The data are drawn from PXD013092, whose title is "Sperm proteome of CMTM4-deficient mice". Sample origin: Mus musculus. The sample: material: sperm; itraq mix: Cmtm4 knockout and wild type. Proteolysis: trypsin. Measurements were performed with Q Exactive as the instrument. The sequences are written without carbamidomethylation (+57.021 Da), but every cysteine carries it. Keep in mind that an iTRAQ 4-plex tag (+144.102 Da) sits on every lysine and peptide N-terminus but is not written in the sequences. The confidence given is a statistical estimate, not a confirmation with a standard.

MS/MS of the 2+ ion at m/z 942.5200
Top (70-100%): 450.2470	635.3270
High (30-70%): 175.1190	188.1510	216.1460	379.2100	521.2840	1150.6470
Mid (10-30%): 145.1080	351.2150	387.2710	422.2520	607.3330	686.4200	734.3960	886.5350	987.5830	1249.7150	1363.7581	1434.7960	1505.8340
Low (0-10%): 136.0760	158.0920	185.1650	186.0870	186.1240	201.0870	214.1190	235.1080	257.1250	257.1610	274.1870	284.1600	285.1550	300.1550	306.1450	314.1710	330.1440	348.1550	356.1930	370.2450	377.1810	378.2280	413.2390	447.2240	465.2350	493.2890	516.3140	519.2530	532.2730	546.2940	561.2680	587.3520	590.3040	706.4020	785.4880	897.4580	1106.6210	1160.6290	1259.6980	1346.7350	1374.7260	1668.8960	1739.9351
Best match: AYAANVYTTVVAELVR, 99%
PTMs: only the fixed ones
Calculated monoisotopic mass: 1883.0274 Da
Precursor mass error: -1.1 ppm
Bond coverage: 15 of 15
Source protein: Epididymis-specific alpha-mannosidase (Man2b2, O54782)
Position in protein: 51-66
Fragment ions: 450.2470 = b3; 635.3270 = b5; 379.2100 = b2; 216.1460 = b1; 521.2840 = b4; 1150.6470 = y10; 175.1190 = y1; 188.1510 = a1; 734.3960 = b6; 145.1080 = tag ion; 987.5830 = y9; 387.2710 = y3; 1363.7581 = y12; 422.2520 = a3; 1434.7960 = y13; 351.2150 = a2; 1249.7150 = y11; 886.5350 = y8; 1505.8340 = y14; 686.4200 = y6; 607.3330 = a5; 136.0760 = imm(Y); 587.3520 = y5; 785.4880 = y7; 257.1610 = y2-17; 274.1870 = y2; 300.1550 = internal VAE; 1668.8960 = y15; 314.1710 = internal AEL; 158.0920 = y1-17; 413.2390 = internal VAEL; 493.2890 = a4; 516.3140 = y4; 370.2450 = y3-17; 235.1080 = internal YA; 1346.7350 = y12-17; 285.1550 = internal ANV; 186.1240 = internal NV-28; 186.0870 = internal AN; 201.0870 = internal AE; 706.4020 = a6; 214.1190 = internal NV; 257.1250 = internal AAN; 897.4580 = b7; 465.2350 = internal VYTT; 356.1930 = internal AANV; 377.1810 = internal NVY; 306.1450 = internal YAA